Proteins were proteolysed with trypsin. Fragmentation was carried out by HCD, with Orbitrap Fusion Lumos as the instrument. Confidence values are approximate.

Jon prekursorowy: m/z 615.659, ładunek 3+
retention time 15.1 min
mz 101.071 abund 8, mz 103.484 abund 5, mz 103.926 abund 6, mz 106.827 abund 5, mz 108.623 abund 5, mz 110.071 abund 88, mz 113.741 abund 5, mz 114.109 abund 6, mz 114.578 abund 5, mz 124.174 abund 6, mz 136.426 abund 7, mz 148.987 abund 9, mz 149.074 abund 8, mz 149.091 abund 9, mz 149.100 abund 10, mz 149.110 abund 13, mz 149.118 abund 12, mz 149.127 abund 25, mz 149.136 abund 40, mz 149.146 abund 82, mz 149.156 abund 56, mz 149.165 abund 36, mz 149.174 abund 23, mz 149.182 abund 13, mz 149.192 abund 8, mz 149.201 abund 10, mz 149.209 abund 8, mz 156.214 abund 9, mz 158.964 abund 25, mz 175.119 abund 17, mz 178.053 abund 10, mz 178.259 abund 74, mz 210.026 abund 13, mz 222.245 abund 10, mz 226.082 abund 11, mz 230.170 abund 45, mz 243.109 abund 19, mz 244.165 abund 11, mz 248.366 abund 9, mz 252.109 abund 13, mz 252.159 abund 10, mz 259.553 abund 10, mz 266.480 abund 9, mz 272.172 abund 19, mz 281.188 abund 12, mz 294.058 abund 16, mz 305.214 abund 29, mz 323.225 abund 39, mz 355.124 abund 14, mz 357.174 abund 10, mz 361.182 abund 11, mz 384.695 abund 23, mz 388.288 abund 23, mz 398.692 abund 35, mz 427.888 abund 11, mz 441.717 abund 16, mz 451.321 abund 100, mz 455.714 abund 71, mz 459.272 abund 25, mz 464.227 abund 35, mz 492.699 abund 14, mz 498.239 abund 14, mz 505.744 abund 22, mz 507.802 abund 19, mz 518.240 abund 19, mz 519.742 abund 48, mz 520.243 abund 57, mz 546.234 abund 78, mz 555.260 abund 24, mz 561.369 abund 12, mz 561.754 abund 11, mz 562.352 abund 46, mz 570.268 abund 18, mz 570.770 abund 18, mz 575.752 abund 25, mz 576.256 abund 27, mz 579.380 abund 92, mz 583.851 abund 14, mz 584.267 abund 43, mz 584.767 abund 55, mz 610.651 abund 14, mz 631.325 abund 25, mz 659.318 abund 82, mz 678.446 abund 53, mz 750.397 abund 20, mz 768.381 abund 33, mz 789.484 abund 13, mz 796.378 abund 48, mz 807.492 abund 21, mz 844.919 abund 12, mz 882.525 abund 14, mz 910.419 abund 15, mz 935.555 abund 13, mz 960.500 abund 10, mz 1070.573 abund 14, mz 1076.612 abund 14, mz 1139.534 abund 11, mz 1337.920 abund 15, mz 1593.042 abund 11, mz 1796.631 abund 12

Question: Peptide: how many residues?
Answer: Length: 12 residues.

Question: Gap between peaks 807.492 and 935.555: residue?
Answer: The step is 128.063; glutamine (Q) has residue mass 128.059 and matches it.

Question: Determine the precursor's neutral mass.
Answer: The calculation (m/z − 1.00728) × 3 returns 1843.955 Da.

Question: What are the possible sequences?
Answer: RMEELHNQEVQK(+304.21) 0.99

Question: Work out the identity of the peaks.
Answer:
  101.071 Q immonium
  110.071 H immonium
  305.214 whole tag
  398.692 b6^2
  451.321 y1
  455.714 b7^2
  459.272 y5-18^2
  518.240 a4
  519.742 b8^2
  520.243 b8^2 13C
  546.234 b4
  561.369 y2-18
  562.352 y2-17
  575.752 b9-17^2
  576.256 b9-17^2 13C
  579.380 y2
  584.267 b9^2
  584.767 b9^2 13C
  631.325 a5
  659.318 b5
  678.446 y3
  768.381 a6
  789.484 y4-18
  796.378 b6
  807.492 y4
  910.419 b7
  935.555 y5

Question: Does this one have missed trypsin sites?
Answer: Count: 1. Location: after R1.

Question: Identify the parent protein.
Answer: Non-POU domain-containing octamer-binding protein (Nono, Q99K48), residues 327 to 338.

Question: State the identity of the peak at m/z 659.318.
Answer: m/z 659.318, ion b5, the first 5 residues (RMEEL), charge 1+.